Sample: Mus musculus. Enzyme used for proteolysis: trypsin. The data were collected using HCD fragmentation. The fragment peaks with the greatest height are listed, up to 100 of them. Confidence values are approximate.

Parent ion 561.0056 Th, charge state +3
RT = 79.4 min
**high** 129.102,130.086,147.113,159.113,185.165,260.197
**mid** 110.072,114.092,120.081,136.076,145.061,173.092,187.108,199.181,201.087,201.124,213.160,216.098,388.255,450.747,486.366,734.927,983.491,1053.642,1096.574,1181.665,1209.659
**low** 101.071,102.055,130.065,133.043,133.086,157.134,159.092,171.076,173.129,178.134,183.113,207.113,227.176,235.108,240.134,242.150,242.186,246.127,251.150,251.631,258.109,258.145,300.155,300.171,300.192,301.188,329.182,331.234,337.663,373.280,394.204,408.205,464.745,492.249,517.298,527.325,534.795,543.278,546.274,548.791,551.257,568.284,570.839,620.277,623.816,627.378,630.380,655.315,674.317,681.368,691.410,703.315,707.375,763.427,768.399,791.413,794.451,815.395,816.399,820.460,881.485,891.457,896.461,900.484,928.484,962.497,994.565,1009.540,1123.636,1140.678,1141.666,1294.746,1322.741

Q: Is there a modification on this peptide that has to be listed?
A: Negative.

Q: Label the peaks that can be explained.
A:
129.102 y1-H2O
130.086 y1-NH3
147.113 y1
185.165 a2
213.160 b2
216.098 int(SGA)
240.134 int(LSG-H2O)
242.150 int(GAL)
242.186 y2-H2O
258.109 int(AAD)
258.145 int(LSG)
260.197 y2
300.155 int(ADL)
300.192 b3
329.182 int(LSGA)
373.280 y3
486.366 y4
527.325 y10++
568.284 int(PGRAAD)
570.839 y11++
627.378 y12++
691.410 y14++
734.927 y15++
1053.642 y10
1140.678 y11

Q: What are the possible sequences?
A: VLSGALSPGRAADLLLK
Match confidence: 99%
Likely co-fragmented peptide: SVLIMGRGYHYATC[Carbamidomethyl]LEGALK, 4+, precursor 560.54. Ions: b2 187.108, y3 331.234, y4 388.255, y5 517.298, y6 630.380, y8 891.457, y9 962.497